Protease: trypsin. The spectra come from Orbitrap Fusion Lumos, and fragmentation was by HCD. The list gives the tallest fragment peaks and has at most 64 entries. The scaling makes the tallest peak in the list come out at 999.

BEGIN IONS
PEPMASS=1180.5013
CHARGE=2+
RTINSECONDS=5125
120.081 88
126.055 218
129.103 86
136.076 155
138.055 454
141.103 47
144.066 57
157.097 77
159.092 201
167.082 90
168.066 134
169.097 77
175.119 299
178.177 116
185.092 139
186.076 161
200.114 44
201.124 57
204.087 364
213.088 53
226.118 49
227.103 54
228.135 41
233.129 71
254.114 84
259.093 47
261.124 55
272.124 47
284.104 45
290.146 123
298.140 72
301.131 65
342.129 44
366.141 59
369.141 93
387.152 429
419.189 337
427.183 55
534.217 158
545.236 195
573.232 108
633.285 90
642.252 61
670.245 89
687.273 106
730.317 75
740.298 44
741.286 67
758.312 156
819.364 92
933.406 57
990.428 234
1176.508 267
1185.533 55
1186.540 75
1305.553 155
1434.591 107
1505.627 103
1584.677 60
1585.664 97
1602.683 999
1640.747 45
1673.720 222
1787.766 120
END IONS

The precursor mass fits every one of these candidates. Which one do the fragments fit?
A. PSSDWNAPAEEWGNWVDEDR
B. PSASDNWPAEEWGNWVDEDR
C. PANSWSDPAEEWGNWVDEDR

The answer is A, PSSDWNAPAEEWGNWVDEDR. Matched b and y ions stand at 21 for A, 15 for B and 15 for C.

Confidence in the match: near certain, 99%
Peak labels: 1602.683 y13, 387.152 b4, 419.189 y3, 175.119 y1, 1176.508 y9, 990.428 y8, 1673.720 y14, 159.092 immonium W, 545.236 a5, 534.217 y4, 758.312 b7, 1305.553 y10, 185.092 b2, 290.146 y2, 1787.766 y15, 573.232 b5, 1434.591 y11, 687.273 b6, 1505.627 y12, 1585.664 y13-17, 369.141 b4-18, 819.364 y6, 167.082 b2-18, 633.285 y5, 670.245 b6-17, 254.114 b3-18, 169.097 internal-AP, 157.097 a2, 730.317 a7, 298.140 internal-PAE, 741.286 b7-17, 301.131 internal-WN, 1584.677 y13-18, 933.406 y7, 427.183 internal-PAEE, 272.124 b3, 141.103 internal-AP-28, 259.093 internal-EE, 740.298 b7-18